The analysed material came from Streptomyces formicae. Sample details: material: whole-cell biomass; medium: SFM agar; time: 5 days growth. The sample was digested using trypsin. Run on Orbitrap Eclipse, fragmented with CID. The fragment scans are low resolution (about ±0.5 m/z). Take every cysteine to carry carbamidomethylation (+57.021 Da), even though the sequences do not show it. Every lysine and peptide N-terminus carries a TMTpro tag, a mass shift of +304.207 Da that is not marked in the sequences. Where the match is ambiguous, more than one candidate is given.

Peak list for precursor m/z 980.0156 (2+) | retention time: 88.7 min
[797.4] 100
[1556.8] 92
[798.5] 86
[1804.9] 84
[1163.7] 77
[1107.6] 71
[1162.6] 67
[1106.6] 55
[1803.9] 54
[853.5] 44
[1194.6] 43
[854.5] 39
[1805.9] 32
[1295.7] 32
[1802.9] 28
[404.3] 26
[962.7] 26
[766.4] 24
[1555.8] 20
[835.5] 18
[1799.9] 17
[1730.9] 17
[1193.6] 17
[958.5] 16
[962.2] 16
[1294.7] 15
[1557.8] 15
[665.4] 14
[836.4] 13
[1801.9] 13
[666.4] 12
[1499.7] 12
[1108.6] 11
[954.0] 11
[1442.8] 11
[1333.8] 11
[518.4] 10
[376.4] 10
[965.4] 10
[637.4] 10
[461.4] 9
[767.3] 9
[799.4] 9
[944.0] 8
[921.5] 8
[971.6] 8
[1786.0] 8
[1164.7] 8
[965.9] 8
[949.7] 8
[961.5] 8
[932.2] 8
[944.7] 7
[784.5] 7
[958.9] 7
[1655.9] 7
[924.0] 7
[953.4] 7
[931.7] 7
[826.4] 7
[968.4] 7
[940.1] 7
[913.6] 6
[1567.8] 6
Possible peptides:
  VGGFTSPPDGLYAAFR	90%
Modified residues: only the fixed ones; Precursor error: -2.9 ppm; Matched intensity: 31%; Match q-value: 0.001
Fragment matches:
376.4: a1
404.3: b1
461.4: b2
518.4: b3
637.4: a4
665.4: b4
766.4: b5
767.3: b5 M+1
797.4: y7
835.5: b6-H2O
853.5: b6
1106.6: y10
1162.6: b9
1193.6: y11
1294.7: y12
1555.8: y15